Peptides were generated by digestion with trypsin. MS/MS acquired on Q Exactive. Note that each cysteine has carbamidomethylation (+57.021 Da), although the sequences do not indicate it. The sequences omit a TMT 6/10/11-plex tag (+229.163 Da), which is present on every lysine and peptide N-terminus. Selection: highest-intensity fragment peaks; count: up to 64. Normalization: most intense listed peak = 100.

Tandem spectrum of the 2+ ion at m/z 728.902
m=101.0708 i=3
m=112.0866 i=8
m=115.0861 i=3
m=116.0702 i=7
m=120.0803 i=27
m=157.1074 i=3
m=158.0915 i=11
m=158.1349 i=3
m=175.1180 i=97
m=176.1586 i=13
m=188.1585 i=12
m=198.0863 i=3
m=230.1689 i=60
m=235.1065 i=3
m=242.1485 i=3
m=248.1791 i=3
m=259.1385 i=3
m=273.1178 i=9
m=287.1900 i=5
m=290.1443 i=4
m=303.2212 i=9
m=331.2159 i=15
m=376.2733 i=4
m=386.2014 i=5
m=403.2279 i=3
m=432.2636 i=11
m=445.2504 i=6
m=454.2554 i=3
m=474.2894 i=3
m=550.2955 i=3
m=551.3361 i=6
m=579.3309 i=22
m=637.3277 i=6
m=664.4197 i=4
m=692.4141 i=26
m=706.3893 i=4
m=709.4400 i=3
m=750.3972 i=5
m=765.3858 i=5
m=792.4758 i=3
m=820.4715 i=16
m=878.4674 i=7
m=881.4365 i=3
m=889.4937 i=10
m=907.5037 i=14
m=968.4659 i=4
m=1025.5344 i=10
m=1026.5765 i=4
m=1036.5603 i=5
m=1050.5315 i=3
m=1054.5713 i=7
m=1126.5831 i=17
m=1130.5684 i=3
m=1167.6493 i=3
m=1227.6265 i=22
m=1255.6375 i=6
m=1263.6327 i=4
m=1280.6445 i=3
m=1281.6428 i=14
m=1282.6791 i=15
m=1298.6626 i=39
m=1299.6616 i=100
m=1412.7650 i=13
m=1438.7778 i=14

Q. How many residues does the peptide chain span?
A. Residues: 10.

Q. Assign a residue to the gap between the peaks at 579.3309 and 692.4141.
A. Gap: 113.0832 | Match: leucine or isoleucine (L/I) | Residue mass: 113.0841

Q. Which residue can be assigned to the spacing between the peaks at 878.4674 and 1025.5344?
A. A gap of 147.0670 fits phenylalanine (F), residue mass 147.0684.

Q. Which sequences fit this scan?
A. TTFLQSFLDR
Confidence in the match: firm, 99%

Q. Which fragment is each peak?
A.
- immonium Q, 101.0708
- immonium R-17, 112.0866
- immonium F, 120.0803
- y1-18, 157.1074
- y1-17, 158.0915
- y1, 175.1180
- cleaved tag, 230.1689
- internal SF, 235.1065
- internal LQ, 242.1485
- y2-17, 273.1178
- y2, 290.1443
- a1, 303.2212
- b1, 331.2159
- y3-17, 386.2014
- y3, 403.2279
- b2, 432.2636
- y4, 550.2955
- a3, 551.3361
- b3, 579.3309
- y5, 637.3277
- a4, 664.4197
- b4, 692.4141
- y6, 765.3858
- a5, 792.4758
- b5, 820.4715
- y7, 878.4674
- b6-18, 889.4937
- b6, 907.5037
- y8, 1025.5344
- a7, 1026.5765
- b7-18, 1036.5603
- b7, 1054.5713
- y9, 1126.5831
- b8, 1167.6493
- b9, 1282.6791

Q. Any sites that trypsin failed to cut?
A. No, none.

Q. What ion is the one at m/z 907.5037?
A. The annotation at m/z 907.5037 is b6, which stands for the first 6 residues (TTFLQS), charge 1+.